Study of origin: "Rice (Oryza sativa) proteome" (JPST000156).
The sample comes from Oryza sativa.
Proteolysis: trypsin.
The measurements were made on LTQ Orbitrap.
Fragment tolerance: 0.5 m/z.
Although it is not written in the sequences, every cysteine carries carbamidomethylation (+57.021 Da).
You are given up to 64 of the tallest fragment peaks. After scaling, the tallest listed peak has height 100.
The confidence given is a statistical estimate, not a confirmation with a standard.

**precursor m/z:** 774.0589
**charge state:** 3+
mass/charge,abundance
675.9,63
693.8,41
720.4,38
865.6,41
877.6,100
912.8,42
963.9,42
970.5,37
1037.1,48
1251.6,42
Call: SAGDFAGGAFIGSIVGYGQGLFTK
Estimated confidence: 0.60
Other possibilities: other, probability 0.40
Measured neutral mass: 2319.155 Da
Ions assigned: 970.5 -> y9; 720.4 -> y14++; 1251.6 -> b14; 675.9 -> b15++; 963.9 -> b21++; 1037.1 -> b22++